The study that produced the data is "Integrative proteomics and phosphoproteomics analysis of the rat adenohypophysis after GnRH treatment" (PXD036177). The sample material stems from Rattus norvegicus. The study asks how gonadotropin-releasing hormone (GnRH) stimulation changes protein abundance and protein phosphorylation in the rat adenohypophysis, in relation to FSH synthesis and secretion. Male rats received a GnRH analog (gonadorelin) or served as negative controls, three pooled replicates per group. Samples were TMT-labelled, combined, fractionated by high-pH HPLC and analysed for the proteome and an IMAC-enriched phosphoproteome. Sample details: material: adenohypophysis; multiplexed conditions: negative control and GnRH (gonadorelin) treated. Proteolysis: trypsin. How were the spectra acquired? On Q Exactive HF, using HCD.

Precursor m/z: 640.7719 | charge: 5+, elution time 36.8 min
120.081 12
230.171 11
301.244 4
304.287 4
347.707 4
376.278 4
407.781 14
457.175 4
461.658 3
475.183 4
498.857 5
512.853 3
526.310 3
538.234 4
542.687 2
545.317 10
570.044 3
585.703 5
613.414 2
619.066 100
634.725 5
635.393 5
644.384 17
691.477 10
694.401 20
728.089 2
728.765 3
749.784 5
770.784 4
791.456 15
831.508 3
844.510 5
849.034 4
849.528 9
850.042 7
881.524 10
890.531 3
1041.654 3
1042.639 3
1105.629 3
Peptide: (+229.16)-ESVVFVQTDK(+229.16)PM(+15.99)YK(+229.16)PGQSVK(+229.16)
Match confidence: probable, 90%
Modified residues: a TMT 6/10/11-plex tag on the N-terminus, a TMT 6/10/11-plex tag on K10, oxidation on M12, a TMT 6/10/11-plex tag on K14 and a TMT 6/10/11-plex tag on K20
Molecular formula: C134[13C]16H243N29[15N]4O40S
Theoretical neutral mass: 3198.8134 Da
Share of listed intensity explained: 31%
Backbone bonds with an ion: 8 of 19
Observed mass: 3198.823 Da
Assignments:
120.081: immonium F
230.171: tag ion
376.278: y(1)
545.317: b(3)
644.384: b(4)
694.401: y(12)^3
728.089: y(13)^3
770.784: y(14)^3
791.456: b(5)
844.510: y(6)
890.531: b(6)